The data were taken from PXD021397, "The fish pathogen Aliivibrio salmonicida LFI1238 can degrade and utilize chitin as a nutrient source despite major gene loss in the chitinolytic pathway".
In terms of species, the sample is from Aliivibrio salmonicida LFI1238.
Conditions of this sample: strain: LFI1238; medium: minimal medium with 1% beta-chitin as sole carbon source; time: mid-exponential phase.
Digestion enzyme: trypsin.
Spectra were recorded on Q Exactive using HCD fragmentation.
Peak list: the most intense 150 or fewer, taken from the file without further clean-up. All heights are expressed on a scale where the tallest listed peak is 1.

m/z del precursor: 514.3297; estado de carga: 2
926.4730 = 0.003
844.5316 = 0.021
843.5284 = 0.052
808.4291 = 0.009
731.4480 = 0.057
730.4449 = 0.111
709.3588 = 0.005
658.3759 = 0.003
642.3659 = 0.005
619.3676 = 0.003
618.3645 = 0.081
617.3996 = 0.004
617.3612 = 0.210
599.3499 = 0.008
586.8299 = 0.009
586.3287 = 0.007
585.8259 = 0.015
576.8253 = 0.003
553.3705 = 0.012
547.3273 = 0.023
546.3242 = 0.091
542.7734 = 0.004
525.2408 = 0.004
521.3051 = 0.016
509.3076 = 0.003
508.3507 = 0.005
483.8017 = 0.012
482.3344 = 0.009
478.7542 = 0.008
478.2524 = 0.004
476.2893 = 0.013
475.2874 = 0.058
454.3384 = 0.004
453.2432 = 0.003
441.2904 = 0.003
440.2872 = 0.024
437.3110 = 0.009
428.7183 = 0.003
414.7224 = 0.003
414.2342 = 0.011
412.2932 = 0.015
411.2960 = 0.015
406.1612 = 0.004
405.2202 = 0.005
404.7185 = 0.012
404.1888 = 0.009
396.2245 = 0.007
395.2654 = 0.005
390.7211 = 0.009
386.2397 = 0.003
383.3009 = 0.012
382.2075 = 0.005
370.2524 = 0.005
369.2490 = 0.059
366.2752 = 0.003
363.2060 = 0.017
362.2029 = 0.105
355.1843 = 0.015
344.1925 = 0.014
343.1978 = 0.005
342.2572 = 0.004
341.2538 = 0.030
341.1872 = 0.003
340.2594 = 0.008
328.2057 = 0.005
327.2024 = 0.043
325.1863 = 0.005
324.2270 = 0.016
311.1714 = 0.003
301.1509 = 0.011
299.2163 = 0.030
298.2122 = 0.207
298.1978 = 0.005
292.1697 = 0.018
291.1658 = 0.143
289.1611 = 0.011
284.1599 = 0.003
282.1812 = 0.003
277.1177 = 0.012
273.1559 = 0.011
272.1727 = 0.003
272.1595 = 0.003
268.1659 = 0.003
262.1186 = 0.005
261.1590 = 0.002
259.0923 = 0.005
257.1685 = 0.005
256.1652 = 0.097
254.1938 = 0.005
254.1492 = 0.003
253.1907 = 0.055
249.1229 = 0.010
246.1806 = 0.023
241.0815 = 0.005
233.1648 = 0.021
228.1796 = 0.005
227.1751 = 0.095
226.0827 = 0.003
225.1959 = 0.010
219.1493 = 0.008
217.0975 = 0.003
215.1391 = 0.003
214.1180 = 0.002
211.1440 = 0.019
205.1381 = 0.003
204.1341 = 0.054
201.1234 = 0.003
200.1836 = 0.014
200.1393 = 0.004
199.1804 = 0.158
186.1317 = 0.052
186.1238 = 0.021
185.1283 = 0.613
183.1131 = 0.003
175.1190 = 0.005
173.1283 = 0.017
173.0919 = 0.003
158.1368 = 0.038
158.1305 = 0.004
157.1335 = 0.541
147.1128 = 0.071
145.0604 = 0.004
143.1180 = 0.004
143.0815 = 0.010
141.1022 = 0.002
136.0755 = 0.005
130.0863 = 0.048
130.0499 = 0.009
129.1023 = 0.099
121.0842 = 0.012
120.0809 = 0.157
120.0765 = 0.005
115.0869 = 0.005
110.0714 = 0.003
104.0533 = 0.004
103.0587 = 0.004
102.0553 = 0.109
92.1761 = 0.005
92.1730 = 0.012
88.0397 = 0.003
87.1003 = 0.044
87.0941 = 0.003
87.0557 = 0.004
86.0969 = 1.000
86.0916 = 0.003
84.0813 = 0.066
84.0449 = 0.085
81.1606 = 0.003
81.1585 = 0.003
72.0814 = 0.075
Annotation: 147.11 = y1 +K, 204.13 = y2 +G, 291.17 = y3 +S, 362.20 = y4 +A, 475.29 = y5 +L, 546.32 = y6 +A, 617.36 = y7 +A, 730.44 = y8 +L, 843.53 = y9 +L, 185.13 = b2 +AL, 298.21 = b3 +L, 411.30 = b4 +L, 482.33 = b5 +A, 553.37 = b6 +A, 129.10 = y1-H2O, 130.09 = y1-NH3, 186.12 = y2-H2O, 273.16 = y3-H2O, 344.19 = y4-H2O, 599.35 = y7-H2O, 157.13 = a2, 383.30 = a4, 454.34 = a5, 115.09 = int. AA-CO, 143.08 = int. AA, 199.18 = int. LL-CO, 227.18 = int. LL, 254.15 = int. LAS-H2O, 256.17 = int. LAA, 272.16 = int. LAS, 327.20 = int. AALA, 340.26 = int. LLL, 343.20 = int. ALAS, 369.25 = int. LLAA, 84.08 = imm K-NH3, 86.10 = imm L/I, 87.10 = imm L/I iso1, 158.14 = a2 iso1, 186.13 = b2 iso1, 200.18 = int. LL-CO iso1, 205.14 = y2 iso1, 228.18 = int. LL iso1, 257.17 = int. LAA iso1, 292.17 = y3 iso1, 299.22 = b3 iso1, 328.21 = int. AALA iso1, 363.21 = y4 iso1, 370.25 = int. LLAA iso1, 476.29 = y5 iso1, 547.33 = y6 iso1, 618.36 = y7 iso1, 619.37 = y7 iso2, 731.45 = y8 iso1, 844.53 = y9 iso1
Best match: ALLLAALASGK (0.99)
Elemental formula: C47H86N12O13
Calculated monoisotopic mass: 1026.6437 Da
Explained intensity: 80%
Source protein: 3-phosphoshikimate 1-carboxyvinyltransferase (aroA, B6EIX8)
Protein positions: 28-38
Measured neutral mass: 1026.645 Da
Residues the ladder does not order: A1-L2
Probably co-isolated: SGKDHLAVFEEALENIRPSVEVK (5+, m/z 514.28): 145.06 = b2, 246.18 = y2, 525.24 = b5, 658.38 = y6, 709.36 = b7, 808.43 = b8